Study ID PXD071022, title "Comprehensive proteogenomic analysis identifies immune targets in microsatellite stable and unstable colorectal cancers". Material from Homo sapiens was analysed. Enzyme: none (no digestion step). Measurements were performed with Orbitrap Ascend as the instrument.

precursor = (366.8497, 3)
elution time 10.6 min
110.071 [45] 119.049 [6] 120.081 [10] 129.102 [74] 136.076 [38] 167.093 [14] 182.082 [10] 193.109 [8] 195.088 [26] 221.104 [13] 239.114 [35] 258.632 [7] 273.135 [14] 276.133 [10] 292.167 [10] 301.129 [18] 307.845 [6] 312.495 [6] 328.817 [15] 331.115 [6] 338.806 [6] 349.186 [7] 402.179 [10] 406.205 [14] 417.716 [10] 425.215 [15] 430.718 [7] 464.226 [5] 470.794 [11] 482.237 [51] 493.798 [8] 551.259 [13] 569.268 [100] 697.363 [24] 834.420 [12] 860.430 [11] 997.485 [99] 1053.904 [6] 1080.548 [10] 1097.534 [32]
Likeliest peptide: THYKSGSRY
Confidence: 99%
Theoretical neutral mass: 1097.5254 Da | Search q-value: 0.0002 | Taxon: Homo sapiens | Precursor neutral mass: 1097.527 Da | Residues whose order the peaks leave open: S7-R8
Peaks accounted for:
110.071 [45][imm. H] 119.049 [6][?] 120.081 [10][?] 129.102 [74][?] 136.076 [38][imm. Y] 167.093 [14][?] 182.082 [10][y1] 193.109 [8][?] 195.088 [26][?] 221.104 [13][b2-H2O] 239.114 [35][b2] 258.632 [7][?] 273.135 [14][int HY-CO] 276.133 [10][y5-H2O^2] 292.167 [10][int YK] 301.129 [18][int HY] 307.845 [6][?] 312.495 [6][?] 328.817 [15][?] 331.115 [6][?] 338.806 [6][?] 349.186 [7][y6^2] 402.179 [10][b3] 406.205 [14][?] 417.716 [10][?] 425.215 [15][y3] 430.718 [7][y7^2] 464.226 [5][y4-H2O] 470.794 [11][?] 482.237 [51][y4] 493.798 [8][?] 551.259 [13][y5-H2O] 569.268 [100][y5] 697.363 [24][y6] 834.420 [12][?] 860.430 [11][y7] 997.485 [99][y8] 1053.904 [6][?] 1080.548 [10][?] 1097.534 [32][?]